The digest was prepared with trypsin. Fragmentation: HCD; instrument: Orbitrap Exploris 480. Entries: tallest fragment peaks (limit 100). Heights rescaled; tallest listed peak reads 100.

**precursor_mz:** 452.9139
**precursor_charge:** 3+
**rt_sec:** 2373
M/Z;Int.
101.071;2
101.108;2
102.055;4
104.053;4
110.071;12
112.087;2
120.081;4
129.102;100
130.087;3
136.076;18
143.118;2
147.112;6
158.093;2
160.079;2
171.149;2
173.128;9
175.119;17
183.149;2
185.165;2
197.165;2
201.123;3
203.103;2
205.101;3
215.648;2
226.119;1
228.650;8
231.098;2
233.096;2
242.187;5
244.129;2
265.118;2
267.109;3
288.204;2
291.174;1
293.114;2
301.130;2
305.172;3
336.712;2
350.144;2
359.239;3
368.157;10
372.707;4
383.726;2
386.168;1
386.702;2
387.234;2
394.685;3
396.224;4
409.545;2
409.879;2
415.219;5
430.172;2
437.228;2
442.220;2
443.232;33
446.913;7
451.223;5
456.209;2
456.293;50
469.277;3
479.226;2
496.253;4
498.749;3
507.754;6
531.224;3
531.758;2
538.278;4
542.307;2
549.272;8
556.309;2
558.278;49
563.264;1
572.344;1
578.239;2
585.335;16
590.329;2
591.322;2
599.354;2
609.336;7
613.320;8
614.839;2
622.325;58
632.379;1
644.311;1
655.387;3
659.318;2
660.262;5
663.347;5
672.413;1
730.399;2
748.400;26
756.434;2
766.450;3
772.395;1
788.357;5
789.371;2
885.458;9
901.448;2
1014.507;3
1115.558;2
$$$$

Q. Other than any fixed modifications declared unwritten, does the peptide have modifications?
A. No reportable modification.

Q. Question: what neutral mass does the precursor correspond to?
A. The m/z less the proton mass (1.00728), all multiplied by 3, is 1355.720 Da.

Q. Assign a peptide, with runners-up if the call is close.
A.
1) IKTEHYEPAIR	firm, 99%

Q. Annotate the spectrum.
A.
* 101.11 = K immonium
* 102.06 = E immonium
* 110.07 = H immonium
* 112.09 = R-NH3 immonium
* 136.08 = Y immonium
* 158.09 = y1-NH3
* 175.12 = y1
* 203.10 = internal TE-CO
* 228.65 = y4++
* 231.10 = internal TE
* 242.19 = b2
* 265.12 = internal YE-CO
* 267.11 = internal EH
* 288.20 = y2
* 293.11 = internal YE
* 301.13 = internal HY
* 305.17 = b5++
* 350.14 = internal TEH-H2O
* 359.24 = y3
* 368.16 = internal TEH
* 386.70 = b6++
* 415.22 = y10+++
* 430.17 = internal EHY
* 442.22 = b7-H2O++
* 443.23 = y7++
* 446.91 = precursor-H2O+++
* 451.22 = b7++
* 456.29 = y4
* 496.25 = internal KTEH
* 498.75 = y8-H2O++
* 507.75 = y8++
* 531.22 = internal TEHY
* 549.27 = y9-H2O++
* 558.28 = y9++
* 585.34 = y5
* 591.32 = b5-H2O
* 609.34 = b5
* 613.32 = y10-H2O++
* 622.33 = y10++
* 748.40 = y6
* 772.40 = b6
* 885.46 = y7
* 901.45 = b7
* 1014.51 = y8
* 1115.56 = y9